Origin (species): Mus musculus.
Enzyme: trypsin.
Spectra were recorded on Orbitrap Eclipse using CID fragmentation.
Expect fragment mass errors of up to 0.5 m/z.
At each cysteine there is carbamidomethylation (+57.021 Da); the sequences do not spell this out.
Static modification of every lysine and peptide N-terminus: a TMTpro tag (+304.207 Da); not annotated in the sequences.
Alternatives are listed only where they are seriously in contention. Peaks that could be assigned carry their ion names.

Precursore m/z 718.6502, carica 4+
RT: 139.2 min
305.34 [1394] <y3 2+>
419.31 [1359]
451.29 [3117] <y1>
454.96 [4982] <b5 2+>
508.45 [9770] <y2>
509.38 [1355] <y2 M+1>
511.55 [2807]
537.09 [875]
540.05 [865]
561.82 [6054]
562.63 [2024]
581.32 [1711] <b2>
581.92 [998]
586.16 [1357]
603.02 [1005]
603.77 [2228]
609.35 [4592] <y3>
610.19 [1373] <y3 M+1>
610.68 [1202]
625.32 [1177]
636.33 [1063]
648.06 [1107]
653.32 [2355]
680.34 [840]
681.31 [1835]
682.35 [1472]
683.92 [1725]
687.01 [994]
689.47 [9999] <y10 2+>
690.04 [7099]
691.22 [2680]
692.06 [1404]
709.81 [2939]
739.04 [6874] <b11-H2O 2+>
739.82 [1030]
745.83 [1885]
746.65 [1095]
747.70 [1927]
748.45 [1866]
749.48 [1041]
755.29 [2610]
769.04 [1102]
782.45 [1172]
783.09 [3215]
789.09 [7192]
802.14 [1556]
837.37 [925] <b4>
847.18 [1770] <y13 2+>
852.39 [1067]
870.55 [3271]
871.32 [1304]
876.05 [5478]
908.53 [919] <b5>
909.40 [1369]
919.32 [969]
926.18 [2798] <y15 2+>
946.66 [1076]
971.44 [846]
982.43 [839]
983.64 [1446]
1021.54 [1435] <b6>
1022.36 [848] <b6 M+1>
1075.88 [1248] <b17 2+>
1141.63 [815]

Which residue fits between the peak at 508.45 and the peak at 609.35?
Gap of 100.90 observed, consistent with residue mass 101.05 for threonine (T).

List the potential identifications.
1. FEQQALTGDSLPSLVCVITGK 99%